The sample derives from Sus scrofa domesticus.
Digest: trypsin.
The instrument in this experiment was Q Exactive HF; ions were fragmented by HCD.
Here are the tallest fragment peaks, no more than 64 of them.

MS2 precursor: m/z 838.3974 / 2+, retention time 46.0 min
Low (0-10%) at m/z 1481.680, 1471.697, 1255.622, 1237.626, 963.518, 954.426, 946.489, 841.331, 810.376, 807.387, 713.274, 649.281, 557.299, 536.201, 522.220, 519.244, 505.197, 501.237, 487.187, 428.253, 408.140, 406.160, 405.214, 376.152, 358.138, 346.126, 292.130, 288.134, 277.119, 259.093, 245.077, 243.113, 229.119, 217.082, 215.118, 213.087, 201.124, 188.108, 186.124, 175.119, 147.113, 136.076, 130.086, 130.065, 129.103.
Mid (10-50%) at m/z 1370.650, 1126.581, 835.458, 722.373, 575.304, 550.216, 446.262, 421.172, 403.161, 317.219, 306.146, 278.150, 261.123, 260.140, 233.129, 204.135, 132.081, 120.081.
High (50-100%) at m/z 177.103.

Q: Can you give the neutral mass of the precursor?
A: 1674.780 Da, found by subtracting 1.00728 from the m/z and multiplying the difference by 2.

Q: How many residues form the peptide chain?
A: Number of residues: 13.

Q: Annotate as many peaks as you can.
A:
120.081  immonium F
129.103  y1-H2O
130.086  y1-NH3
136.076  immonium Y
147.113  y1
177.103  a1
186.124  y2-H2O
204.135  y2
217.082  int TD
245.077  int DE
259.093  int EE
277.119  int FE
278.150  a2
288.134  b2-H2O
292.130  int YQ
306.146  b2
317.219  y3
346.126  int TDE
403.161  b3-H2O
405.214  int YQL
406.160  int FEE
408.140  int DEY
421.172  b3
428.253  y4-H2O
446.262  y4
519.244  int LFEE
522.220  a4
536.201  int DEYQ
550.216  b4
557.299  y5-H2O
575.304  y5
713.274  b5
722.373  y6
835.458  y7
841.331  b6
946.489  y8-NH3
954.426  b7
963.518  y8
1126.581  y9
1255.622  y10
1370.650  y11
1471.697  y12

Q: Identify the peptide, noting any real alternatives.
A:
1. [+57.0215]-FTDEYQLFEELGK (fairly high)

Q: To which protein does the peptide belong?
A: Calcium/calmodulin-dependent protein kinase type II subunit delta (CAMK2D, Q95266), residues 10 to 22; it is shared, with other genes numbering 19.

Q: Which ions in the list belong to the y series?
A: y1, y2, y3, y4, y5, y6, y7, y8, y9, y10, y11 and y12.

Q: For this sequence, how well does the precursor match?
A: The m/z should be 838.3961 in theory, so the error is +1.5 ppm.

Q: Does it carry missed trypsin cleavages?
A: Zero.